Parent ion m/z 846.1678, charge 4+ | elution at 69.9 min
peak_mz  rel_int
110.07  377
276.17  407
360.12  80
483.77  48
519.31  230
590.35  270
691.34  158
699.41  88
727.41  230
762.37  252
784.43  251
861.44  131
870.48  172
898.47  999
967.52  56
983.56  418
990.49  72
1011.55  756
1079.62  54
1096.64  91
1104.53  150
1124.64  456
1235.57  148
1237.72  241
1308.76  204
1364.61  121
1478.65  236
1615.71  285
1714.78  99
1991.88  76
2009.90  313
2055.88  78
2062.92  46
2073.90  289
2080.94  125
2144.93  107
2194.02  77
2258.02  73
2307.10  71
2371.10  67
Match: [TMTpro]-VDAHGNILLAPM[Oxidation]DVHNEMNEVAGSVGDTR - 0.99
Mods: a TMTpro tag on the N-terminus and oxidation on M12 | Chemical formula: C135[13C]7H230N40[15N]2O49S2 | Precursor mass error: +0.2 ppm | Bond coverage: 20 of 28 | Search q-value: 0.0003 | Organism: Rattus norvegicus | Stretches of unproven order: V1-D2, P11-D13, G23-D27, T28-R29
Fragment ions: 110.07 H immonium; 276.17 y_2; 360.12 internal-PM[Oxidation]D; 519.31 b_2; 590.35 b_3; 691.34 y_7; 699.41 a_4; 727.41 b_4; 762.37 y_8; 784.43 b_5; 861.44 y_9; 870.48 a_6; 898.47 b_6; 983.56 a_7; 990.49 y_10; 1011.55 b_7; 1096.64 a_8; 1104.53 y_11; 1124.64 b_8; 1235.57 y_12; 1237.72 b_9; 1308.76 b_10; 1364.61 y_13; 1478.65 y_14; 1615.71 y_15; 1714.78 y_16; 2009.90 y_19-CH4SO; 2055.88 y_19-H2O; 2073.90 y_19; 2080.94 y_20-CH4SO; 2144.93 y_20; 2194.02 y_21-CH4SO; 2258.02 y_21; 2307.10 y_22-CH4SO; 2371.10 y_22

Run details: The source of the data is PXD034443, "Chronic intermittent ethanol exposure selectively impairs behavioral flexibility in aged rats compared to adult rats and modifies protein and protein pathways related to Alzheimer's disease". Organism of origin: Rattus norvegicus. Recorded for this sample: material: hippocampus; time: young adult (8 weeks old at start); tmt mix: ethanol gavage and water gavage rats; fraction: 18. The proteins were cleaved with trypsin. MS instrument: Q Exactive HF.